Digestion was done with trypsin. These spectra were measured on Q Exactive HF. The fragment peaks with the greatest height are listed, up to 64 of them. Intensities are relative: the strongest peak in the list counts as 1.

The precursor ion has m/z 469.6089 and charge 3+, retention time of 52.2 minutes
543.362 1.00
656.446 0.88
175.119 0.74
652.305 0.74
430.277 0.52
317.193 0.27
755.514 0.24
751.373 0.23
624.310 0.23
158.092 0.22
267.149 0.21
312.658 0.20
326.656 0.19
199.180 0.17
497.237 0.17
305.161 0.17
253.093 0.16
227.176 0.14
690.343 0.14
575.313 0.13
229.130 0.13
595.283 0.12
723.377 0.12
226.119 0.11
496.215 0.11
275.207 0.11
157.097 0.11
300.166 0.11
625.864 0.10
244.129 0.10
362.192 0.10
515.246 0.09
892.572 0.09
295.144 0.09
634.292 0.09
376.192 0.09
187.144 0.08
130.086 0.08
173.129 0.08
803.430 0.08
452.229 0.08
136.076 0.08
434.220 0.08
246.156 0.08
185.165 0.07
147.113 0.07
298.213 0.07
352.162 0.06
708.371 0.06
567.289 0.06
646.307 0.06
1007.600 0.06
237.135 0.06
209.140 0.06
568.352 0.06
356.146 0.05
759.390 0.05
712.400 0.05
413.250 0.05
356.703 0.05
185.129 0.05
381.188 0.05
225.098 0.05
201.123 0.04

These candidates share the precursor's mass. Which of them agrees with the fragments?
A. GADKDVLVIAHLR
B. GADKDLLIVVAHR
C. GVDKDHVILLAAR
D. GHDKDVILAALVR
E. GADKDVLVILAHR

GVDKDHVILLAAR, choice C.

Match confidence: 99%
Explained peaks: b2 (157.10), y1-NH3 (158.09), y1 (175.12), internal-LA (185.13), internal-IL-CO (199.18), internal-HV-CO (209.14), internal-DH-CO (225.10), internal-IL (227.18), y2-NH3 (229.13), internal-HV (237.14), a3 (244.13), y2 (246.16), internal-DH (253.09), internal-LLA (298.21), y3-NH3 (300.17), y3 (317.19), b6^2 (326.66), internal-DHV (352.16), b7^2 (376.19), internal-KDH (381.19), y4-NH3 (413.25), y4 (430.28), internal-DKDH (496.22), b5-H2O (497.24), b5 (515.25), y5 (543.36), y10^2 (568.35), a6 (624.31), y11^2 (625.86), b6-H2O (634.29), b6 (652.31), y6 (656.45), a7 (723.38), b7 (751.37), y7 (755.51), y8 (892.57), y9 (1007.60)